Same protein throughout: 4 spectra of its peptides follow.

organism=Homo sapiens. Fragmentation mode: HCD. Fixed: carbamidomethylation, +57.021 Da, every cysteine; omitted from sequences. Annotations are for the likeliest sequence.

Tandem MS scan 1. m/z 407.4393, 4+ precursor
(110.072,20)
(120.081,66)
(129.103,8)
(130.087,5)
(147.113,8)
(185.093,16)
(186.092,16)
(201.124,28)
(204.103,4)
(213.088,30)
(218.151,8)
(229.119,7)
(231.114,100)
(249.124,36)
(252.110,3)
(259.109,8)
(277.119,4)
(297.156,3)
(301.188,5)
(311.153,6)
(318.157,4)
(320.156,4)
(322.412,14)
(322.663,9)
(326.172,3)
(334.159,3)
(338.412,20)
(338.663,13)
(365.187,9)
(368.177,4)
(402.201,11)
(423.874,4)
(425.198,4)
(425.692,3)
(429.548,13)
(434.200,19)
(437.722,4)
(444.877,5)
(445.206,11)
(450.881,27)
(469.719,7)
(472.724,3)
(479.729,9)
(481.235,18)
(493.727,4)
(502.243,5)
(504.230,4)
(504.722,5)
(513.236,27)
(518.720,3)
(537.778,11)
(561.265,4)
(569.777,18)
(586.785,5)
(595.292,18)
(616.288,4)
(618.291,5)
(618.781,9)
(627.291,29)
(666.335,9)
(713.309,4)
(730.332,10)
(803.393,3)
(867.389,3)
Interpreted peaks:
y1 +K 147.11
y2 +A 218.15
y3 +M(ox) 365.19
y4 +H 502.24
y5 +N 616.29
y6 +N 730.33
y7 +H 867.39
y7^2+ 434.20
y8^2+ +A 469.72
y9^2+ +S 513.24
y10^2+ +L 569.78
y11^2+ +D 627.29
y12^3+ +P 450.88
y12^4+ 338.41
b2 +EF 277.12
y1-18 129.10
y1-17 130.09
y2-17 201.12
y3-64 301.19
y6-64 666.34
y6-17 713.31
y7-64 803.39
y7-64^2+ 402.20
y8-64^2+ 437.72
y9-64^2+ 481.24
y9-18^2+ 504.23
y9-17^2+ 504.72
y10-64^2+ 537.78
y10-17^2+ 561.27
y11-64^2+ 595.29
y11-18^2+ 618.29
y11-17^2+ 618.78
b2-18 259.11
a2 249.12
internal PD-28 185.09
internal PD 213.09
internal DL 229.12
internal HN 252.11
internal PDL 326.17
H immonium 110.07
F immonium 120.08
y12^4+ 13C 338.66
Hits:
1) EFPDLSAHNNHM(ox)AK (prob. 0.99)

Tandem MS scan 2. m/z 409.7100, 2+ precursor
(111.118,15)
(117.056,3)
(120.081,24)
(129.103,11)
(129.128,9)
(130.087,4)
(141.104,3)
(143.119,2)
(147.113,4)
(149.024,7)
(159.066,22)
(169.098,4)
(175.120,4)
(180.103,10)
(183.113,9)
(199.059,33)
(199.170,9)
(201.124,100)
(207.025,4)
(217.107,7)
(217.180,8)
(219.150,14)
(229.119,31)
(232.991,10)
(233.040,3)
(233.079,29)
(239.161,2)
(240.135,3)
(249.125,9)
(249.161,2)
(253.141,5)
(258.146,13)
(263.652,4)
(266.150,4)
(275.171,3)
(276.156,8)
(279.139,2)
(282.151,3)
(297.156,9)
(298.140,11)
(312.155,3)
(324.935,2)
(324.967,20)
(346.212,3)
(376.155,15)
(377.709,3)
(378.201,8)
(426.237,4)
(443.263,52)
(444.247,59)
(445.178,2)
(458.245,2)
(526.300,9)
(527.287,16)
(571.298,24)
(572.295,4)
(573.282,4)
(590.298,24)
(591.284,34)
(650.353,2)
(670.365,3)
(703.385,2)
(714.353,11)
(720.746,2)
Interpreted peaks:
y1 +K 147.11
y2 +Q 275.17
y3 +A 346.21
y4 +P 443.26
y5 +M(ox) 590.30
y6 +L 703.39
b2 +DL 229.12
b3 +M(ox) 376.16
y1-18 129.10
y1-17 130.09
y2-17 258.15
y4-17 426.24
y5-64 526.30
b3-64 312.16
a2 201.12
precursor-64^2+ 377.71
internal PAQ 297.16
Hits:
1) DLM(ox)PAQK (prob. 0.99)

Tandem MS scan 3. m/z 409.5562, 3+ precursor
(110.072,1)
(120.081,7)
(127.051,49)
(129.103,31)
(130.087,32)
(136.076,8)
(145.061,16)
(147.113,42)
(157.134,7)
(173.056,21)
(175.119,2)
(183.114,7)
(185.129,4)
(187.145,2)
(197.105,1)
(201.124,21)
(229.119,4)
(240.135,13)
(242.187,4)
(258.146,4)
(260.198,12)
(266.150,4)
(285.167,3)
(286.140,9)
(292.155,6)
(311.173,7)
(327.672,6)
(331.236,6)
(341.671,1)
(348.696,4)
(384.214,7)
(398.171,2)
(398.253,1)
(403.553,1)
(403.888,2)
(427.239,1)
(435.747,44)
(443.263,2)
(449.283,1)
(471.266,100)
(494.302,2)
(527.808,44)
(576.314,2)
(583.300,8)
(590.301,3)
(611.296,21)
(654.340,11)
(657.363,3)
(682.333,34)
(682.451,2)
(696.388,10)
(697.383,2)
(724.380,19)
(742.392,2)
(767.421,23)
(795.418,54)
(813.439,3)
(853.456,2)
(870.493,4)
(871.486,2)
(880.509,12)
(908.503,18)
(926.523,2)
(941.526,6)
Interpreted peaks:
y1 +K 147.11
y2 +L 260.20
y3 +A 331.24
y4 +Y 494.30
y5 +Y 657.36
y7 +GR 870.49
y7^2+ 435.75
y8 +A 941.53
y8^2+ 471.27
y9^2+ +L 527.81
b2 +GD 173.06
b3 +L 286.14
y1-18 129.10
y1-17 130.09
y2-18 242.19
y7-17 853.46
y10-18^2+ 576.31
a2 145.06
a3 258.15
precursor-18^3+ 403.55
internal LA-28 157.13
internal LA 185.13
internal DL-28 201.12
internal DL 229.12
internal AGR 285.17
internal YYA 398.17
internal LAGR 398.25
Y immonium 136.08
precursor-18^3+ 13C 403.89
Hits:
1) GDLAGRYYALK (prob. 0.99)

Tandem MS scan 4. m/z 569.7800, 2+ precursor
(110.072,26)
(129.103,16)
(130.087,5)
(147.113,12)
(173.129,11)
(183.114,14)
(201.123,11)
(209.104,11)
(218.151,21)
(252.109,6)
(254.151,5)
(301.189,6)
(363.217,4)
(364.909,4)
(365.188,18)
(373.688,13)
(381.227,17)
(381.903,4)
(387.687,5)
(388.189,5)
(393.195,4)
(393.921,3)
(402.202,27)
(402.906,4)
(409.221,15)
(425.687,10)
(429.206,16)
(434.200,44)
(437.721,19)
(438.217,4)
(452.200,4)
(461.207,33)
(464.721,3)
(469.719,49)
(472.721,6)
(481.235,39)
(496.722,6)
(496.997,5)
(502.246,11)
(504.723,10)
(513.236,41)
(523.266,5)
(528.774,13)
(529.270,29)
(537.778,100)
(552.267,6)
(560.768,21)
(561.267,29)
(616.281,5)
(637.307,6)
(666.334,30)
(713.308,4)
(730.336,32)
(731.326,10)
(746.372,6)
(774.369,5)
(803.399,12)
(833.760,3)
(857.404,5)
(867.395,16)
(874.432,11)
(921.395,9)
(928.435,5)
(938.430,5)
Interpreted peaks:
y1 +K 147.11
y2 +A 218.15
y3 +M(ox) 365.19
y4 +H 502.25
y5 +N 616.28
y6 +N 730.34
y7 +H 867.40
y7^2+ 434.20
y8 +A 938.43
y8^2+ 469.72
y9^2+ +S 513.24
b2 +LS 201.12
b4 +AH 409.22
b5 +N 523.27
b6 +N 637.31
b7 +H 774.37
b7^2+ 387.69
b8 +M(ox) 921.40
b8^2+ 461.21
b9^2+ +A 496.72
y1-18 129.10
y1-17 130.09
y3-64 301.19
y6-64 666.33
y6-17 713.31
y7-64 803.40
y7-64^2+ 402.20
y7-17^2+ 425.69
y8-64 874.43
y8-64^2+ 437.72
y9-64^2+ 481.24
y9-17^2+ 504.72
b2-18 183.11
b3-18 254.15
b8-64 857.40
b8-18^2+ 452.20
b9-64 928.44
a2 173.13
a4 381.23
a7 746.37
precursor-64^2+ 537.78
precursor-18^2+ 560.77
precursor-17^2+ 561.27
internal AH 209.10
internal HN 252.11
H immonium 110.07
Hits:
1) LSAHNNHM(ox)AK (prob. 0.90)

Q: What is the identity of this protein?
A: Creatine kinase B-type (CKB, P12277).

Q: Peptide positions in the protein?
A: EFPDLSAHNNHMAK (19-32), LSAHNNHMAK (23-32), GDLAGRYYALK (167-177), DLMPAQK (375-381).

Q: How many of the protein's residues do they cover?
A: Residue count: 32 covered of 381 total (8%).